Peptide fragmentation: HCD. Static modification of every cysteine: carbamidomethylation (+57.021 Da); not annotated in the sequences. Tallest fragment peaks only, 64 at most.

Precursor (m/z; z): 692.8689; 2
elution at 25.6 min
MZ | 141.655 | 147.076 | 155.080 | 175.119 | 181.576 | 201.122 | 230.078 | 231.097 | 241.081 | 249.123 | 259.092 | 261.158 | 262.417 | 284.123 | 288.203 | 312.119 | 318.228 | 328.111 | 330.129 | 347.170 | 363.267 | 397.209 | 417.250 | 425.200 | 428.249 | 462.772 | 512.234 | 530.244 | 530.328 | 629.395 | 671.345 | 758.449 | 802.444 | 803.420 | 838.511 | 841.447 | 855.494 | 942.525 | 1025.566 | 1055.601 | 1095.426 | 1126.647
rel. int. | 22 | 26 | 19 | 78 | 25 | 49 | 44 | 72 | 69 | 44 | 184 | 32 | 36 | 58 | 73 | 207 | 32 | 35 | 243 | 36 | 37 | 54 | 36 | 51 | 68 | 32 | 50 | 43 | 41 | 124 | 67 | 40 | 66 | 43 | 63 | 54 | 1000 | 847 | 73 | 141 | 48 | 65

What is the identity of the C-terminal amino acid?
Arginine, i.e. R.

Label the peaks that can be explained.
175.12: y(1)
288.20: y(2)
417.25: y(3)
530.33: y(4)
629.40: y(5)
855.49: y(7)
428.25: y(7)++
942.53: y(8)
1055.60: y(9)
1126.65: y(10)
259.09: b(2)
330.13: b(3)
530.24: b(5)
241.08: b(2)-H2O
312.12: b(3)-H2O
425.20: b(4)-H2O
512.23: b(5)-H2O
231.10: a(2)
201.12: int(LS)

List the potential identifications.
EEALSPEVLELR
Reliability: 0.99

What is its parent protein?
BolA-like protein 1 (BOLA1, Q9Y3E2), residues 41 to 52.

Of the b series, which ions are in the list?
b2, b3 and b5.

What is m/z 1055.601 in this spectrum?
The peak at m/z 1055.601 is the ion y(9), which here means the last 9 residues (LSPEVLELR), charge 1+.

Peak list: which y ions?
y1, y2, y3, y4, y5, y7, y8, y9 and y10.